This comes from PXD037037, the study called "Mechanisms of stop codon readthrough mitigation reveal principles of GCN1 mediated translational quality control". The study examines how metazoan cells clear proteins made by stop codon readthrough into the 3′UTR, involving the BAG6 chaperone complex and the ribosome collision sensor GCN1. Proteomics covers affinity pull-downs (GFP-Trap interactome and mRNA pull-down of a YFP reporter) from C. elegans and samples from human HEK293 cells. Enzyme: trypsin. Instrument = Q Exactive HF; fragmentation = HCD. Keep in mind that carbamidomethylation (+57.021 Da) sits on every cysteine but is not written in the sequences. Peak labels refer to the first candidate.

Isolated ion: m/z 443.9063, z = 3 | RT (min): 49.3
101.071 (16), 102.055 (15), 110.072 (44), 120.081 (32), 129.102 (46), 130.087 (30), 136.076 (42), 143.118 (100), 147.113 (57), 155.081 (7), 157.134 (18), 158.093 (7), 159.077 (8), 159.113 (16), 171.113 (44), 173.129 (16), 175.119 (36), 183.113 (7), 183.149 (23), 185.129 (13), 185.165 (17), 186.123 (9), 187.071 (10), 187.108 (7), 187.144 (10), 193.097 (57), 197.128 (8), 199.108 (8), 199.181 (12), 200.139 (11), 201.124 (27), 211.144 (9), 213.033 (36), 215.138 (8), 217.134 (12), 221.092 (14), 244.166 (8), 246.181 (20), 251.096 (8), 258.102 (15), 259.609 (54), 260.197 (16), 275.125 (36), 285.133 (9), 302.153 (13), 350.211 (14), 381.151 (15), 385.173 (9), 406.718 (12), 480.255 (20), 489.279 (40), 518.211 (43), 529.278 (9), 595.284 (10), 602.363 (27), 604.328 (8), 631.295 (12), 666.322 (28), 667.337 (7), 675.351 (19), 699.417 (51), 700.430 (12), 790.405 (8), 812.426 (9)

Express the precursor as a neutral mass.
Subtract 1.00728 from the m/z and multiply the result by 3: 1328.697 Da.

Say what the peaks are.
175.119  y1 +R
489.279  y4 +SNI
602.363  y5 +L
699.417  y6 +P
350.211  y6^2
275.125  b2 +HH
518.211  b4 +QD
259.609  b4^2
631.295  b5 +I
158.093  y1-17
385.173  b3-18
251.096  b4-17^2
381.151  HQD internal
101.071  imm Q
110.072  imm H

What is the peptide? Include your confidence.
HHQDIPLSNIR (confidence 0.99)

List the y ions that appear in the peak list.
y1, y4, y5 and y6.

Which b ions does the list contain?
b2, b4 and b5.

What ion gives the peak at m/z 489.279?
m/z 489.279 is identified as y4, representing the last 4 residues (SNIR), charge 1+.

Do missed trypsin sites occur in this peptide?
No missed cleavages.